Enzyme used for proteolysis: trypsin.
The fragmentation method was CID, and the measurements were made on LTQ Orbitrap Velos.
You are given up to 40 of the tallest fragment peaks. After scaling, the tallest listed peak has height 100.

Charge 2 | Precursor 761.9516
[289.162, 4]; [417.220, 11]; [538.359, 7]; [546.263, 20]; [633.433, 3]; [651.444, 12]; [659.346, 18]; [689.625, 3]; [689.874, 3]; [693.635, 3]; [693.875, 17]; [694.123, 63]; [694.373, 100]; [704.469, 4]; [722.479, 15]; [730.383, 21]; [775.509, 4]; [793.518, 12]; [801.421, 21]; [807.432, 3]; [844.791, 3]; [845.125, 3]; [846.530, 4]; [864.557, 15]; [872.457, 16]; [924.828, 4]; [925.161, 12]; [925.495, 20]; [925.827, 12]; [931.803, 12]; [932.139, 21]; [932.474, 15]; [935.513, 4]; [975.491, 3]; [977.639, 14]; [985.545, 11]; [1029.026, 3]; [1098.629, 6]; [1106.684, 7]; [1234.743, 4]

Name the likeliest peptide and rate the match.
TPLLLIAAAIEQGGR - 99%

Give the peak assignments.
801.421 → y(8)
730.383 → y(7)
546.263 → y(5)
659.346 → y(6)
872.457 → y(9)
722.479 → b(7)
864.557 → b(9)
977.639 → b(10)
651.444 → b(6)
793.518 → b(8)
417.220 → y(4)
985.545 → y(10)
538.359 → b(5)
1106.684 → b(11)
1098.629 → y(11)
775.509 → b(8)-H2O
289.162 → y(3)
1234.743 → b(12)
704.469 → b(7)-H2O
633.433 → b(6)-H2O

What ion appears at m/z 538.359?
That peak, m/z 538.359, is b(5): the first 5 residues (TPLLL), charge 1+.

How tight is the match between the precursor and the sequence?
Compared with the calculated m/z (761.9512), the error amounts to +0.5 ppm.

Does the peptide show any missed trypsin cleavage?
Missed cleavages: none.